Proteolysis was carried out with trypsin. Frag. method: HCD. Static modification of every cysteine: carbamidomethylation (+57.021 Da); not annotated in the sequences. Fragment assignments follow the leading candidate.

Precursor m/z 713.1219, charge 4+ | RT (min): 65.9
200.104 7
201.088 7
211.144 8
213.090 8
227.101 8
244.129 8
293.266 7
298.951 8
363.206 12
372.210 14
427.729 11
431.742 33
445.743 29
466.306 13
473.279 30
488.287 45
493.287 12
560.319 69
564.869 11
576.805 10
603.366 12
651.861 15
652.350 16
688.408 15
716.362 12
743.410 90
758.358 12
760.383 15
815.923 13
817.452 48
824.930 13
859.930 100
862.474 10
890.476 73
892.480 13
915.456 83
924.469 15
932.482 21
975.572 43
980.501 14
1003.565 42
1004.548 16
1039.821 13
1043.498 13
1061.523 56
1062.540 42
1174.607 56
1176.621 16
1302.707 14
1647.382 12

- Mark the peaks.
  473.279 = y4, 560.319 = y5 +S, 688.408 = y6 +K, 817.452 = y7 +E, 932.482 = y8 +D, 1061.523 = y9 +E, 1174.607 = y10 +L, 1302.707 = y11 +K, 651.861 = y11 2+, 859.930 = y15 2+, 980.501 = y17 2+ +LQ, 743.410 = b6, 372.210 = b6 2+, 890.476 = b7 +F, 445.743 = b7 2+, 1003.565 = b8 +L, 915.456 = y8-NH3, 1043.498 = y9-H2O, 363.206 = b6-H2O 2+, 493.287 = b8-H2O 2+, 200.104 = QA internal, 201.088 = AE internal, 244.129 = DK internal

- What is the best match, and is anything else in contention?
  RKELTDFLQAETDKLEDEKSGLQR (0.99)

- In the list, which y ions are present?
  y4, y5, y6, y7, y8, y9, y10, y11, y15 and y17.

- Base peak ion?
  m/z 859.930: y15 2+, the last 15 residues (AETDKLEDEKSGLQR), charge 2+.